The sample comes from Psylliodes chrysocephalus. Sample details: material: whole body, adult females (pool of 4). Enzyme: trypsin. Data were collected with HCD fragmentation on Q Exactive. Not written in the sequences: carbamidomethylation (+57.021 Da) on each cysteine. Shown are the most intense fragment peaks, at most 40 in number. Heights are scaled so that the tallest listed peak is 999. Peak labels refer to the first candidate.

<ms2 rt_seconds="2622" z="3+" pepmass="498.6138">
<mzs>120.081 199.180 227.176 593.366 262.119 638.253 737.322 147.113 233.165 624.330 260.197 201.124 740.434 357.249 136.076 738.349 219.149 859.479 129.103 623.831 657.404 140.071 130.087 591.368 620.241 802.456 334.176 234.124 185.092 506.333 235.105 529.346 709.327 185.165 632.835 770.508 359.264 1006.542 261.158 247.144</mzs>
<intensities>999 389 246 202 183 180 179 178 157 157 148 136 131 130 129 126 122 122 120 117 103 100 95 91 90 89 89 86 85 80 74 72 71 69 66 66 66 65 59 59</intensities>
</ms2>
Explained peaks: y1 (147.113) | y2 (260.197) | y3 (357.249) | y7 (802.456) | y8 (859.479) | y9 (1006.542) | b2 (227.176) | y1-H2O (129.103) | y1-NH3 (130.087) | a2 (199.180) | int. LF-CO (233.165) | int. FN-CO (234.124) | int. LF (261.158) | int. FN (262.119) | imm(F) (120.081)
First choice: ILFNFGPNPHPIK
P(correct): 0.99
Elemental formula: C73H108N18O16
Error: +0.3 ppm
Matched intensity: 54%
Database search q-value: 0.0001
Source protein: Transglutaminase-like domain-containing protein (PSYICH_LOCUS6504, A0A9P0CU23)
Protein positions: 63-75
Observed mass: 1492.820 Da
Apparently also in the isolation window: ETSGHSGVFSFVLK, charge 3, m/z 498.92; its peaks: y3 (359.264) | y4 (506.333) | y5 (593.366) | y6 (740.434)